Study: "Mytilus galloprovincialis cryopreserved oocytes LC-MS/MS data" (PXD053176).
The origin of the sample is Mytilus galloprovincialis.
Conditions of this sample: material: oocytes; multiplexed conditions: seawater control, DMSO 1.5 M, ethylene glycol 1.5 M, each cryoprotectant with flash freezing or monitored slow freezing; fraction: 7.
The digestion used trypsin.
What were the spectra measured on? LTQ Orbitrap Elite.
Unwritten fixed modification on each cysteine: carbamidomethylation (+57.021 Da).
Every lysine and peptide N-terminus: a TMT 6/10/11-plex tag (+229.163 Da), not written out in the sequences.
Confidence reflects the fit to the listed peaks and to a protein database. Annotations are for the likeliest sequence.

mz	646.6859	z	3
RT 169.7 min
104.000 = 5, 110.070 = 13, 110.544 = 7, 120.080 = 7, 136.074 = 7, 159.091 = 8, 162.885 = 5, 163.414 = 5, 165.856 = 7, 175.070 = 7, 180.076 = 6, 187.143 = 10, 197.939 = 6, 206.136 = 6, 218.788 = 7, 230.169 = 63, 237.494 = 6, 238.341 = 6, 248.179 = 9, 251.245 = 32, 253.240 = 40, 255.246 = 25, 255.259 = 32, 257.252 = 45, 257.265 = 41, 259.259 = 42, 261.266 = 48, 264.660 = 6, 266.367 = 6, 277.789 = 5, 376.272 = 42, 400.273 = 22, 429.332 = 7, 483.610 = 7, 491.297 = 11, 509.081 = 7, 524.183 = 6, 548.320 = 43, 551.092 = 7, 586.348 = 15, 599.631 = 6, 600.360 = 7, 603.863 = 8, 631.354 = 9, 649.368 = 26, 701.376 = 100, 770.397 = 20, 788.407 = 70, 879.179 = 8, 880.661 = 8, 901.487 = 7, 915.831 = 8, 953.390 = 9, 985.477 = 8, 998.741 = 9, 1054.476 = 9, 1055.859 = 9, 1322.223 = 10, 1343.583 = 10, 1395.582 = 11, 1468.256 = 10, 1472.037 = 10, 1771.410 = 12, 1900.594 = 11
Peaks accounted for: 159.091 [W immonium]; 230.169 [cleaved tag]; 376.272 [y1]; 400.273 [b2]; 491.297 [y2]; 548.320 [y3]; 586.348 [b3]; 631.354 [y4-H2O]; 649.368 [y4]; 701.376 [b4]; 770.397 [b5-H2O]; 788.407 [b5]; 901.487 [b6]
Best candidate: GLWDSISSTLTGDK (0.99)
Error: -7.9 ppm
Matched intensity: 41%
Protein match: UDP-glucose:glycoprotein glucosyltransferase (MGAL_10B055210, A0A8B6CDP2)
Location: 1202-1215
Observed mass: 1937.036 Da